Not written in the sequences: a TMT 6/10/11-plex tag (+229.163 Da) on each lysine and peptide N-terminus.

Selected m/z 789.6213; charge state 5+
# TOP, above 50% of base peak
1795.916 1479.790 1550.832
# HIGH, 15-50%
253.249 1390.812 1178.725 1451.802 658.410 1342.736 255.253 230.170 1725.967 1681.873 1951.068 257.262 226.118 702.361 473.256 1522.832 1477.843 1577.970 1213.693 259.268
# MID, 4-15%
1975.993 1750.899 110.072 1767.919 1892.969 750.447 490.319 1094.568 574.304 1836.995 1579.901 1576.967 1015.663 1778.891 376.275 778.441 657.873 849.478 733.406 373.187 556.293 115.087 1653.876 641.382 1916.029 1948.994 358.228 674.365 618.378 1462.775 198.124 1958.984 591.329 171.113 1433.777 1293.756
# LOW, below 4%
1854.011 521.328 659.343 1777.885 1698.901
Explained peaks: 376.275 = y1 +K, 490.319 = y2 +N, 658.410 = y4 +PA, 1015.663 = y5 +K, 1178.725 = y6 +Y, 1293.756 = y7 +D, 1390.812 = y8 +P, 1477.843 = y9 +S, 1725.967 = y11 +FT, 1854.011 = y12 +Q, 1951.068 = y13 +P, 358.228 = b1 +Q, 473.256 = b2 +D, 574.304 = b3 +T, 702.361 = b4 +Q, 1213.693 = b7 +PGK, 1342.736 = b8 +E, 1479.790 = b9 +H, 1550.832 = b10 +A, 1681.873 = b11 +M, 1795.916 = b12 +N, 1892.969 = b13 +P, 641.382 = y4-NH3, 1836.995 = y12-NH3, 556.293 = b3-H2O, 1462.775 = b9-NH3, 1778.891 = b12-NH3, 1975.993 = b14-H2O, 674.365 = a4, 1451.802 = a9, 1522.832 = a10, 1653.876 = a11, 1767.919 = a12, 198.124 = internal QP-CO, 226.118 = internal QP, 373.187 = internal PQF, 521.328 = internal YK, 618.378 = internal YKP, 733.406 = internal PDYK, 778.441 = internal PGKEH, 849.478 = internal PGKEHA, 110.072 = imm(H), 230.170 = whole tag
Peptide: QDTQPGKEHAMNPTPQFTSPDYKPANK
Posterior probability: 0.99
Elemental formula: C163[13C]16H279N41[15N]4O52S
Precursor mass error: -0.2 ppm
Intensity explained: 78%
Cleavages seen: 22 of 26
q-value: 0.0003
Precursor neutral mass: 3943.070 Da
Order taken from the database: P5-K7, F17-T18, P24-A25

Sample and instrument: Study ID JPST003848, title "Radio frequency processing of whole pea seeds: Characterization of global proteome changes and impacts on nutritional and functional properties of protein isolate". The origin of the sample is Lathyrus oleraceus subsp. oleraceus. Experimental condition: material: seed protein isolate. Enzymatic digestion was performed using trypsin. Instrument used: Q Exactive.